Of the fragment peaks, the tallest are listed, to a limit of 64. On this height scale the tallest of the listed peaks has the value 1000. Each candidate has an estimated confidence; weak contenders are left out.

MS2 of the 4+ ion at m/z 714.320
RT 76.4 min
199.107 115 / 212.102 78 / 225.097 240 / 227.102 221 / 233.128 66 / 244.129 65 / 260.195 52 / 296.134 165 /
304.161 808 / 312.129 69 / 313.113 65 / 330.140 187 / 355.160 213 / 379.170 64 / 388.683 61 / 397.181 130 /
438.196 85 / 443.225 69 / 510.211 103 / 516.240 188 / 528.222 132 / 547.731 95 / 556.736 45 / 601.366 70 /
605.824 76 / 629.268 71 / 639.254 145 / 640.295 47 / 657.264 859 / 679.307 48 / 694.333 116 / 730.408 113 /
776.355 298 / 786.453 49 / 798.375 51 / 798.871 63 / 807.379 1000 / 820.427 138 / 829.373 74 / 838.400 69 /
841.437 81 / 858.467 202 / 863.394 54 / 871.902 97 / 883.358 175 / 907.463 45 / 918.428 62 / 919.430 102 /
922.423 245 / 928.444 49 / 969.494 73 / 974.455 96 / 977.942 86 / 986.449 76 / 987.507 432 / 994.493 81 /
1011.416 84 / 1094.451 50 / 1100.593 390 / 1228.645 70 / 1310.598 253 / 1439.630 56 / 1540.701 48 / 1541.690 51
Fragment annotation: 199.107 [internal PT], 225.097 [b2], 227.102 [internal EP], 296.134 [b3], 304.161 [y2], 355.160 [internal PEQ], 379.170 [b4-H2O], 388.683 [y6++], 397.181 [b4], 510.211 [b5-H2O], 516.240 [y4], 528.222 [b5], 547.731 [b10-H2O++], 556.736 [b10++], 629.268 [a6], 639.254 [b6-H2O], 657.264 [b6], 679.307 [y5], 694.333 [y11++], 776.355 [y6], 798.375 [y13-H2O++], 798.871 [y13-NH3++], 807.379 [y13++], 863.394 [y14-NH3++], 871.902 [y14++], 883.358 [b8], 922.423 [y15++], 974.455 [y8], 977.942 [y16-NH3++], 986.449 [y16++], 1011.416 [b9], 1094.451 [b10-H2O]
Hits:
* SHATMEPEQTEPEQREPTPYPDER | confident, 99%
PTMs: none
Elemental formula: C119H180N34O46S
Monoisotopic mass: 2853.2512 Da
Explained intensity: 65%
Backbone bonds with an ion: 15 of 23
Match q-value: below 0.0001
Order not fixed by the main ion series: S1-H2, P7-E8, P12-E13, Q14-E16, P17-T18, P21-D22, E23-R24

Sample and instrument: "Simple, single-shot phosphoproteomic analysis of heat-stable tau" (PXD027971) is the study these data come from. The study covers Macaca mulatta and Rattus norvegicus. Sample details: material: dorsolateral prefrontal cortex; time: 28.6 years of age; age group: aged; extract: heat-stable fraction, total lysate (unenriched). Proteins were subjected to digestion with trypsin. Tandem mass spectra were obtained on Q Exactive.